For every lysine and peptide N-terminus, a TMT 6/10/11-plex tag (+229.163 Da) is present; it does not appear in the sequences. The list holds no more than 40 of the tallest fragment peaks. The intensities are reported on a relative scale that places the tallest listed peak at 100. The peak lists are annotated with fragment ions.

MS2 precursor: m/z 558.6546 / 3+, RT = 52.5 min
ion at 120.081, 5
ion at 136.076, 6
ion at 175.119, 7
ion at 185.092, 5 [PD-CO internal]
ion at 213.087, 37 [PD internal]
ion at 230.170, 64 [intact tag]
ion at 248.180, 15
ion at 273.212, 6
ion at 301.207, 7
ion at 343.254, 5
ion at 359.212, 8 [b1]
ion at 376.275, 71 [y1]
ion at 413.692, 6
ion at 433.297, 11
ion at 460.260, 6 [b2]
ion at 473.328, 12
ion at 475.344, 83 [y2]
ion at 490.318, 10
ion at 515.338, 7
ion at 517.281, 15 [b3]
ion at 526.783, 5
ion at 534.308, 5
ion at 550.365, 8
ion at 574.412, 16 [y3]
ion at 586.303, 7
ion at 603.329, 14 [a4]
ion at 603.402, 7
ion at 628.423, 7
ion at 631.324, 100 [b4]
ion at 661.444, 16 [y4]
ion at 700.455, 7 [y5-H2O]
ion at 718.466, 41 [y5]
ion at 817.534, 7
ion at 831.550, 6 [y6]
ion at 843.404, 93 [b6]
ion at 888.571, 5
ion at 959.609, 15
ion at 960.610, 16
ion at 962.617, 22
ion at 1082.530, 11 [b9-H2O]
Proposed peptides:
#1 ETGNPDIGSVVK [very high, 99%]
Monoisotopic mass: 1672.9401 Da
Precursor error: +1.1 ppm
Matched intensity: 75%
Backbone bonds with an ion: 10 of 11
Neutral mass: 1672.942 Da

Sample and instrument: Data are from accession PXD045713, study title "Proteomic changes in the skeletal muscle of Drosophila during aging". Sample species: Drosophila melanogaster. Recorded for this sample: run type: fraction series; strain: w1118; material: thorax (skeletal muscle), male; mixed conditions: age 1 week and 8 weeks; fraction: 9. Protease for the digest: trypsin. Acquisition: HCD on Orbitrap Fusion.